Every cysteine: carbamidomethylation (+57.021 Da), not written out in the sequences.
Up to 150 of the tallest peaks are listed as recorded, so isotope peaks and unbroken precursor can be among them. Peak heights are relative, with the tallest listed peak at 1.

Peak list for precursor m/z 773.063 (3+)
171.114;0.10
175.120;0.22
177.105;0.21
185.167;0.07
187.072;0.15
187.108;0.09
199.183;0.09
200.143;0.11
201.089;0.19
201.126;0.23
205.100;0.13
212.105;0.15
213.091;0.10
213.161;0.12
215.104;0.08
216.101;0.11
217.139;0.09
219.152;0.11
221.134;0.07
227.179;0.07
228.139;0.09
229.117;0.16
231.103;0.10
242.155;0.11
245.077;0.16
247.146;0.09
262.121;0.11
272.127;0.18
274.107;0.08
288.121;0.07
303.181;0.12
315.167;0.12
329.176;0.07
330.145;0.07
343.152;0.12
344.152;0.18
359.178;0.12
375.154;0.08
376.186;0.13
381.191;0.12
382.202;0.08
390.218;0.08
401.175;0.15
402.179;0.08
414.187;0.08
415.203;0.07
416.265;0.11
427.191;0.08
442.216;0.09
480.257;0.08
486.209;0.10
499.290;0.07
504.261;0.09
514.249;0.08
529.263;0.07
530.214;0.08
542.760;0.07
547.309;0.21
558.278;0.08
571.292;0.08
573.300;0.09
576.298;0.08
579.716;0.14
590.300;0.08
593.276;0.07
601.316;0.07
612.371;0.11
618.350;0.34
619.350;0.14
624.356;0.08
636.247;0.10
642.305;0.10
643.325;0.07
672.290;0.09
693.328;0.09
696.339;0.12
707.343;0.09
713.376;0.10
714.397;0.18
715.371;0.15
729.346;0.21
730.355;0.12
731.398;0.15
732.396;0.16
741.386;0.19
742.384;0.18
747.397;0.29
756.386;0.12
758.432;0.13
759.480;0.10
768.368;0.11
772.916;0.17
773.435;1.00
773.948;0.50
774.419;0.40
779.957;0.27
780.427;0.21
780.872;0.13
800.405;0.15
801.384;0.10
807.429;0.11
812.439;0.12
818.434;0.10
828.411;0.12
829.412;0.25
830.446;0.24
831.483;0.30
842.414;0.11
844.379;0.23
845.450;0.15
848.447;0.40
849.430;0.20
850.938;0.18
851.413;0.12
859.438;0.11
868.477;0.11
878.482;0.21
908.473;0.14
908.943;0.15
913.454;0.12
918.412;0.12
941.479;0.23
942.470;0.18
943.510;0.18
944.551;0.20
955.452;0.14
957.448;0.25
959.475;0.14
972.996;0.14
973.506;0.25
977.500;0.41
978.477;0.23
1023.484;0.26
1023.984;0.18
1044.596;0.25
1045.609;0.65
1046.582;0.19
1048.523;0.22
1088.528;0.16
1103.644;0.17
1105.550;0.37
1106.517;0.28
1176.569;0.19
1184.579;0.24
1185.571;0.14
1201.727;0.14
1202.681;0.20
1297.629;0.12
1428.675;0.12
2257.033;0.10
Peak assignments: 175.120: y1 +R, 303.181: y2 +Q, 416.265: y3 +L, 547.309: y4 +M, 618.350: y5 +A, 747.397: y6 +E, 848.447: y7 +T, 1048.523: y9 +AE, 1105.550: y10 +G, 1176.569: y11 +A, 187.108: b2 +VS, 499.290: b5 +LQA, 612.371: b6 +L, 812.439: b8 +EA, 941.479: b9 +E, 601.316: y5-NH3, 959.475: y8-H2O, 1088.528: y10-NH3, 844.379: y16-H2O^2, 619.350: y5 13C
Candidates:
* VSLQALEAEAEAGAETEAMLQR, 0.98
Modified residues: none
Formula: C96H161N27O37S
Monoisotopic mass: 2316.1267 Da
Cleavages seen: 15 of 21
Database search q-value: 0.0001
Source protein: NHS-like protein 3 (NHSL3, Q9P206)
Residues: 214-235
Observed mass: 2316.167 Da
Stretches of unproven order: V1-S2, L3-A5, E7-A8, A10-E11, A14-E15

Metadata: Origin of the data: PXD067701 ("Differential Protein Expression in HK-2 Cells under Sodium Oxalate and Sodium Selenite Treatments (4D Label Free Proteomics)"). The analysed material came from Homo sapiens. Sample details: strain: HK-2; material: cells. Proteolysis: trypsin. The spectra come from Q Exactive, and fragmentation was by HCD.